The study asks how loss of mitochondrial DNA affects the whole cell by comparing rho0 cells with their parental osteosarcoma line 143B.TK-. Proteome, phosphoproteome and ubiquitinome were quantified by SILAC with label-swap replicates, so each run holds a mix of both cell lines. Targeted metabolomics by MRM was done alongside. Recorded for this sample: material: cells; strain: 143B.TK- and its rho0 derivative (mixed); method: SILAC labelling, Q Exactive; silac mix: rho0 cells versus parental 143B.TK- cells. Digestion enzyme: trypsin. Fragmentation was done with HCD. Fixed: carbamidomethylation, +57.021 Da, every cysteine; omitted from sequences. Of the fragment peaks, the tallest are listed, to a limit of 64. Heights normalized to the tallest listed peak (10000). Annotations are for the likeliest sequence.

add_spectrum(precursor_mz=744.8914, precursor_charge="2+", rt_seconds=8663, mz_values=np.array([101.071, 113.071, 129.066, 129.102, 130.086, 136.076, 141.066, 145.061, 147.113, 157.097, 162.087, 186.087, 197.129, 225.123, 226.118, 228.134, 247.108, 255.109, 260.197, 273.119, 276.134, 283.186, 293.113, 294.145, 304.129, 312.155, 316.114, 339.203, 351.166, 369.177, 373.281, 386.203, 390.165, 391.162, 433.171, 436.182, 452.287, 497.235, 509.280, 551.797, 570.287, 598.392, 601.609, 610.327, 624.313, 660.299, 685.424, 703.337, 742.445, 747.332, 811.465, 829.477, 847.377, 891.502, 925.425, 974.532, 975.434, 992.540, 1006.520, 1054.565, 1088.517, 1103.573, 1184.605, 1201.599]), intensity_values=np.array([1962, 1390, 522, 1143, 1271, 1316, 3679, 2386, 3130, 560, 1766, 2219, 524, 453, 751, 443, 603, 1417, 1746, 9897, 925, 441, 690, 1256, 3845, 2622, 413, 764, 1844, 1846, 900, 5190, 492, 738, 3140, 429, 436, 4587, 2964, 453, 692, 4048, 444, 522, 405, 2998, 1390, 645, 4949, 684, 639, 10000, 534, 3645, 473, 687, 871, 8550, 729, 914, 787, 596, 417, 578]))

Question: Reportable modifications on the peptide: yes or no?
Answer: Yes, the following: cyclisation to pyroglutamate on the N-terminus.

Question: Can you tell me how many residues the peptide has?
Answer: 14 residues.

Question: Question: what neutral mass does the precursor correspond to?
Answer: The value is 1487.768 Da, the product of (m/z − 1.00728) and 2.

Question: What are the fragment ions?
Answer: y1 +K 147.113 | y2 +L 260.197 | y3 +L 373.281 | y5 +PQ 598.392 | y6 +S 685.424 | y7 +G 742.445 | y8 +S 829.477 | y9 +Y 992.540 | b2 +(pyro)-QI 225.123 | b3 +S 312.155 | b4 +G 369.177 | b5 +Q 497.235 | b6 +Y 660.299 | b7 +S 747.332 | y1-H2O 129.102 | y1-NH3 130.086 | y8-H2O 811.465 | y9-H2O 974.532 | y10-NH3 1103.573 | y10-H2O²⁺ 551.797 | y12-NH3²⁺ 624.313 | b3-H2O 294.145 | b4-H2O 351.166 | a2 197.129 | int. SG 145.061 | int. GQ 186.087 | int. PQ 226.118 | int. SGQ-H2O 255.109 | int. SGQ 273.119 | int. PQL 339.203 | int. ISGQ 386.203 | int. SGQY 436.182 | int. PQLL 452.287 | immonium Q 101.071 | immonium Y 136.076

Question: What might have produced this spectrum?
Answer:
1) (pyro)-QISGQYSGSPQLLK (99%)